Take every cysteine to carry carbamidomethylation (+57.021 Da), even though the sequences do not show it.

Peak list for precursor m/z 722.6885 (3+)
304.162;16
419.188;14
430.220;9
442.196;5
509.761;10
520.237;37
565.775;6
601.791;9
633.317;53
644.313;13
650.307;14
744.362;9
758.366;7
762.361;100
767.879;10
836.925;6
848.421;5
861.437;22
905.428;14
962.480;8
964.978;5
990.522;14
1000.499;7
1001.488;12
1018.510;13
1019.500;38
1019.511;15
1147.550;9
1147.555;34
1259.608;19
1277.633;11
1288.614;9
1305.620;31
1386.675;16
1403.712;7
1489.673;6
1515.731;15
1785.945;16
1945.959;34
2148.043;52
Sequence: GYCLRPTGLEGTVELTDER 99%
PTMs: only the fixed ones | Formula: C91H148N26O33S | Calculated mass: 2165.0423 Da | Mass error: +0.6 ppm | Cleavages seen: 15 of 18 | Protein match: Lipoprotein (CCNA_03167, A0A0H3CCJ3) | Organism: Caulobacter vibrioides | Precursor neutral mass: 2165.044 Da | Order not shown by the fragments: G1-Y2, P6-T7, E18-R19
Marked peaks:
- 304.162: y2 +ER
- 419.188: y3 +D
- 520.237: y4 +T
- 633.317: y5 +L
- 762.361: y6 +E
- 861.437: y7 +V
- 962.480: y8 +T
- 1019.500: y9 +G
- 836.925: y15++
- 1785.945: y16 +L
- 1945.959: y17 +C
- 650.307: b5
- 848.421: b7 +PT
- 905.428: b8 +G
- 1018.510: b9 +L
- 509.761: b9++
- 1147.555: b10 +E
- 1305.620: b12 +GT
- 744.362: y6-H2O
- 964.978: y17-NH3++
- 1000.499: b9-H2O
- 1001.488: b9-NH3
- 565.775: b10-NH3++
- 1288.614: b12-NH3
- 644.313: b12-H2O++
- 1386.675: b13-H2O
- 1515.731: b14-H2O
- 758.366: b14-H2O++
- 990.522: a9
- 1277.633: a12
- 430.220: internal-CLR
- 1019.511: b9 M+1

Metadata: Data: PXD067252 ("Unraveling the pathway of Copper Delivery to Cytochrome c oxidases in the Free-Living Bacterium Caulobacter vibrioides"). Sample source (organism): Caulobacter vibrioides NA1000. Recorded for this sample: strain: NA1000; material: whole cells. Enzymatic digestion was performed using trypsin. Measurements were performed with timsTOF Pro as the instrument.